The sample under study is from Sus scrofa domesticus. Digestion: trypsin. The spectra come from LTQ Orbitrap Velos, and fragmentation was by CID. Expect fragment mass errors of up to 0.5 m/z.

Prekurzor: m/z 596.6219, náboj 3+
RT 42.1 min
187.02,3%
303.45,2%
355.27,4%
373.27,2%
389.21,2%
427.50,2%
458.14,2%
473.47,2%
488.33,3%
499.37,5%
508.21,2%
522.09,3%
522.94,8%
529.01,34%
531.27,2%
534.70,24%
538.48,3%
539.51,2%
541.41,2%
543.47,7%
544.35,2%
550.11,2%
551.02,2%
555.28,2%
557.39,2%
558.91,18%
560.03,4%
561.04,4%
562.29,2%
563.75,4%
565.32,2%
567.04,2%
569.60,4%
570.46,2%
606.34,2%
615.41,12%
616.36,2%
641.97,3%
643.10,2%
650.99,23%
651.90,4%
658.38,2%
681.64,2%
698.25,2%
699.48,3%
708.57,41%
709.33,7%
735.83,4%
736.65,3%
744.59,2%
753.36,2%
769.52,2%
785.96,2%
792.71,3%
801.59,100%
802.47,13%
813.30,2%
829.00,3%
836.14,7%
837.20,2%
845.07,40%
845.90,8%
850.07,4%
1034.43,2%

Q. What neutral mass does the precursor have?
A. Applying (m/z − 1.00728) × 3 yields 1786.844 Da.

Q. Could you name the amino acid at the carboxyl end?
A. Arginine [R].

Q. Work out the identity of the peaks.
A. b2 at 187.02; b3-H2O at 355.27; b4 at 488.33; y8^2 at 508.21; y13^3 at 534.70; y9^2 at 558.91; y10^2 at 615.41; y11^2 at 650.99; y12^2 at 708.57; y13^2 at 801.59; y14^2 at 845.07

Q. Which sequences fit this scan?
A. VSWDALTQTQAM[+15.9949]HQR (confident, 99%)

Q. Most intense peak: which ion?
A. The identity of the m/z 801.59 peak is y13^2: the last 13 residues (WDALTQTQAMHQR), charge 2+.

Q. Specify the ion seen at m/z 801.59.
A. The ion at m/z 801.59 is y13^2, corresponding to the last 13 residues (WDALTQTQAMHQR), charge 2+.

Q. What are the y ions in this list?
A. y8, y9, y10, y11, y12, y13 and y14.